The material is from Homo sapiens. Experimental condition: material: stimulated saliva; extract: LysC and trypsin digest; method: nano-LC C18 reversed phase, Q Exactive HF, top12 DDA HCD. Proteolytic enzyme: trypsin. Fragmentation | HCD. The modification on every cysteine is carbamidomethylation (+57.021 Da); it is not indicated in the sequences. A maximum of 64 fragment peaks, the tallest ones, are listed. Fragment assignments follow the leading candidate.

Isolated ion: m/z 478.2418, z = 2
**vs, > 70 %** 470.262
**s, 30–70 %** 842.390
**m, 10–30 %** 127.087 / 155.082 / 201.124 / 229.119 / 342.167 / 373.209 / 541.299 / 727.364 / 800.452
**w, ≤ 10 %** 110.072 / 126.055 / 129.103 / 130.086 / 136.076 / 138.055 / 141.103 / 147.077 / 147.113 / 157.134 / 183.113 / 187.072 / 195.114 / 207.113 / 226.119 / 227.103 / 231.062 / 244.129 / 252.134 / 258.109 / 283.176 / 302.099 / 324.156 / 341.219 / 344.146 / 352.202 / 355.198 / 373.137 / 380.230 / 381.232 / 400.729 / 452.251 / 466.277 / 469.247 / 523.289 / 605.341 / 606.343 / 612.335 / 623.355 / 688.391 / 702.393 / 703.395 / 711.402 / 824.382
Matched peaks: 147.11 is y1 +K, 373.21 is y3 +PE, 470.26 is y4 +P, 541.30 is y5 +A, 612.34 is y6 +A, 727.36 is y7 +D, 842.39 is y8 +D, 229.12 is b2 +ID, 344.15 is b3 +D, 129.10 is y1-H2O, 130.09 is y1-NH3, 355.20 is y3-H2O, 452.25 is y4-H2O, 523.29 is y5-H2O, 824.38 is y8-H2O, 201.12 is a2, 187.07 is int(DA), 195.11 is int(PP), 227.10 is int(PE), 231.06 is int(DD), 258.11 is int(DAA), 302.10 is int(DDA), 324.16 is int(PPE), 373.14 is int(DDAA)
Proposed peptide: IDDAAPPEK
Conf.: 99%
Mods: none
Monoisotopic mass: 954.4658 Da
Explained intensity: 69%
Source protein: All-trans-retinol dehydrogenase [NAD(+)] ADH7 (ADH7, P40394)
Location: 172-180
Taxon: Homo sapiens
Residues whose order the peaks leave open: P7-E8